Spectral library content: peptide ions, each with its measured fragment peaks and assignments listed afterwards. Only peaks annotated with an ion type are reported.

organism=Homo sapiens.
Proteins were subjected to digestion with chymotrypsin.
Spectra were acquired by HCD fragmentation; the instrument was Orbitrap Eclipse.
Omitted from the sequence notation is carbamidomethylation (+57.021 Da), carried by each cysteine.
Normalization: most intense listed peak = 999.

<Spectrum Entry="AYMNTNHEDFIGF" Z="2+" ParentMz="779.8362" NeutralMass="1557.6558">
<peakList>
  <ion mz="120.081" intensity="440" annotation="F immonium"/>
  <ion mz="136.076" intensity="410" annotation="Y immonium"/>
  <ion mz="166.086" intensity="550" annotation="y(1)"/>
  <ion mz="171.113" intensity="105" annotation="internal IG"/>
  <ion mz="205.097" intensity="48" annotation="y(2)-H2O"/>
  <ion mz="207.113" intensity="468" annotation="a(2)"/>
  <ion mz="223.107" intensity="580" annotation="y(2)"/>
  <ion mz="235.108" intensity="304" annotation="b(2)"/>
  <ion mz="246.091" intensity="80" annotation="internal MN"/>
  <ion mz="382.135" intensity="47" annotation="internal HED"/>
  <ion mz="529.205" intensity="63" annotation="internal HEDF"/>
  <ion mz="804.343" intensity="51" annotation="a(7)"/>
  <ion mz="832.339" intensity="114" annotation="b(7)"/>
  <ion mz="961.381" intensity="250" annotation="b(8)"/>
  <ion mz="1058.398" intensity="52" annotation="b(9)-H2O"/>
  <ion mz="1059.382" intensity="133" annotation="b(9)-NH3"/>
  <ion mz="1076.406" intensity="716" annotation="b(9)"/>
  <ion mz="1195.477" intensity="413" annotation="a(10)"/>
  <ion mz="1205.468" intensity="70" annotation="b(10)-H2O"/>
  <ion mz="1206.449" intensity="161" annotation="b(10)-NH3"/>
  <ion mz="1223.472" intensity="999" annotation="b(10)"/>
  <ion mz="1308.559" intensity="97" annotation="a(11)"/>
  <ion mz="1324.551" intensity="60" annotation="y(11)"/>
  <ion mz="1336.558" intensity="163" annotation="b(11)"/>
  <ion mz="1393.581" intensity="72" annotation="b(12)"/>
</peakList>
</Spectrum>
Match confidence: 99%

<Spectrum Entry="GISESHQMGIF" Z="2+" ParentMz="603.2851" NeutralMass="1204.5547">
<peakList>
  <ion mz="120.081" intensity="909" annotation="F immonium"/>
  <ion mz="143.118" intensity="884" annotation="a(2)"/>
  <ion mz="166.086" intensity="786" annotation="y(1)"/>
  <ion mz="171.113" intensity="298" annotation="b(2)"/>
  <ion mz="611.285" intensity="212" annotation="b(6)"/>
  <ion mz="739.329" intensity="233" annotation="b(7)"/>
  <ion mz="842.382" intensity="160" annotation="a(8)"/>
  <ion mz="870.375" intensity="350" annotation="b(8)"/>
  <ion mz="899.407" intensity="98" annotation="a(9)"/>
  <ion mz="909.395" intensity="123" annotation="b(9)-H2O"/>
  <ion mz="927.397" intensity="999" annotation="b(9)"/>
  <ion mz="1035.455" intensity="184" annotation="y(9)"/>
  <ion mz="1040.479" intensity="253" annotation="b(10)"/>
</peakList>
</Spectrum>
Match confidence: 99%

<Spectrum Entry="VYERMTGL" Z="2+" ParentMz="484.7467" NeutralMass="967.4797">
<peakList>
  <ion mz="132.102" intensity="145" annotation="y(1)"/>
  <ion mz="136.076" intensity="521" annotation="Y immonium"/>
  <ion mz="171.113" intensity="29" annotation="y(2)-H2O"/>
  <ion mz="189.123" intensity="66" annotation="y(2)"/>
  <ion mz="235.144" intensity="328" annotation="a(2)"/>
  <ion mz="263.140" intensity="38" annotation="b(2)"/>
  <ion mz="286.151" intensity="27" annotation="internal ER"/>
  <ion mz="449.216" intensity="34" annotation="internal YER"/>
  <ion mz="548.285" intensity="82" annotation="b(4)"/>
  <ion mz="560.287" intensity="39" annotation="y(5)-NH3"/>
  <ion mz="577.313" intensity="148" annotation="y(5)"/>
  <ion mz="688.345" intensity="92" annotation="y(6)-H2O"/>
  <ion mz="706.355" intensity="805" annotation="y(6)"/>
  <ion mz="752.373" intensity="72" annotation="a(6)"/>
  <ion mz="780.374" intensity="53" annotation="b(6)"/>
  <ion mz="809.396" intensity="38" annotation="a(7)"/>
  <ion mz="837.395" intensity="89" annotation="b(7)"/>
  <ion mz="851.408" intensity="48" annotation="y(7)-H2O"/>
  <ion mz="869.417" intensity="999" annotation="y(7)"/>
</peakList>
</Spectrum>
Match confidence: 99%